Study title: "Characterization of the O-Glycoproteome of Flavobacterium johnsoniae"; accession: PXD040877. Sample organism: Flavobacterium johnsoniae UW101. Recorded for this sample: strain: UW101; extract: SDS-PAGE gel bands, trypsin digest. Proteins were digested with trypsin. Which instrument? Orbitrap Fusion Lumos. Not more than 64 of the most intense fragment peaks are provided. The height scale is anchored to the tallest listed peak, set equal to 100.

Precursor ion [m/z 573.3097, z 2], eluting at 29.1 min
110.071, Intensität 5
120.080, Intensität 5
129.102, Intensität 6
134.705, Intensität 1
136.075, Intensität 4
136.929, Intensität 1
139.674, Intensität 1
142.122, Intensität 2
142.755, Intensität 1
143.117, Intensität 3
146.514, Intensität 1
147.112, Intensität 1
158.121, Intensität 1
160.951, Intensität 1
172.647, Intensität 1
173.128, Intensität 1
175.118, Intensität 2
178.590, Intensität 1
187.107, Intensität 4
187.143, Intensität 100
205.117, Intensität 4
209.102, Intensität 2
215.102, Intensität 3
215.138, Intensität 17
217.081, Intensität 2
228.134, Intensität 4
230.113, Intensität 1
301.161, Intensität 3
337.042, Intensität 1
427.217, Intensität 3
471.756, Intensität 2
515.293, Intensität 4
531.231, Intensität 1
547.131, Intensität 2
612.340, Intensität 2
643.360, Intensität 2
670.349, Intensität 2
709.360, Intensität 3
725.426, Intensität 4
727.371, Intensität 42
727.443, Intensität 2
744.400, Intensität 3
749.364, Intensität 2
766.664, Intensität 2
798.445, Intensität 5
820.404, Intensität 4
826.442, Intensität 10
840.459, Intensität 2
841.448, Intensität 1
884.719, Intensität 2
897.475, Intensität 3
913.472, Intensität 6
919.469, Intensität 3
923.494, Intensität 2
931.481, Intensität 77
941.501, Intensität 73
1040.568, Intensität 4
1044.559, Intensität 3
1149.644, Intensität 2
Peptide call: TIGSRPLTDVS 0.99
Chemical formula: C48H84N14O18
Precursor mass error: -3.4 ppm
Bonds covered: 7 of 10
Organism: Flavobacterium johnsoniae
Termini: one end was not made by the enzyme
Order not fixed by the main ion series: G3-R5, T8-D9
Identified fragments:
187.11 → y2-H2O
187.14 → a2
205.12 → y2
215.10 → int(DV)
215.14 → b2
217.08 → int(TD)
301.16 → int(GSR)
427.22 → int(PLTD)
515.29 → b5
612.34 → b6
725.43 → b7
913.47 → y9-H2O
923.49 → b9-H2O
931.48 → y9
941.50 → b9
1040.57 → b10
1044.56 → y10